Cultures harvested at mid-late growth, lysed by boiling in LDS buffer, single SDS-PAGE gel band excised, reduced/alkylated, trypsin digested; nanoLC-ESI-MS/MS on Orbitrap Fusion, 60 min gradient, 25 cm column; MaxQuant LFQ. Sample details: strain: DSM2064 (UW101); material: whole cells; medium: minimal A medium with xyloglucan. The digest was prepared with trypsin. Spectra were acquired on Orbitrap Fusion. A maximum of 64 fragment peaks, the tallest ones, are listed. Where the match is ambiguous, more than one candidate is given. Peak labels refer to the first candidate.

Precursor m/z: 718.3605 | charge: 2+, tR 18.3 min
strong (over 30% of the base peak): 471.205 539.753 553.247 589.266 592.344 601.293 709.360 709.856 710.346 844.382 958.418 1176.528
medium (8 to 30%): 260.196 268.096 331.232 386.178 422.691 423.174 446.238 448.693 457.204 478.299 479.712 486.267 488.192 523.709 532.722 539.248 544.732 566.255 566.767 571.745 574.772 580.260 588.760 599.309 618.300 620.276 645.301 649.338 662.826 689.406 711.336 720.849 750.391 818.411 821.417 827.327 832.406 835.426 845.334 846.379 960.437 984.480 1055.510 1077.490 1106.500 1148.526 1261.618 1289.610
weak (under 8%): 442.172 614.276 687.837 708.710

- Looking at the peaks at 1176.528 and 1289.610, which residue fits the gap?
  The distance between the peaks is 113.082, which fits the residue mass of leucine or isoleucine (L/I), 113.084.

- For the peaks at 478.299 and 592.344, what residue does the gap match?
  It works out to 114.045, which fits asparagine (N) (residue mass 114.043).

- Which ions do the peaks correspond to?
  844.382 (b7); 958.418 (b8); 553.247 (b9^2); 601.293 (b5); 1176.528 (b10); 592.344 (y5); 709.360 (p-18^2); 589.266 (b10^2+i); 471.205 (b8-17^2); 588.760 (b10^2); 331.232 (y3); 479.712 (b8^2); 835.426 (y7); 544.732 (b9-17^2); 1289.610 (b11); 645.301 (b11^2); 478.299 (y4); 1261.618 (a11); 260.196 (y2); 618.300 (y10^2); 486.267 (b4); 1148.526 (a10); 711.336 (b6-18); 818.411 (y7-17); 422.691 (b7^2); 446.238 (internal-NFAL)

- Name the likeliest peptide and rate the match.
  ISREDQDNFALK
Probability: 99%

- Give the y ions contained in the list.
  y2, y3, y4, y5, y7 and y10.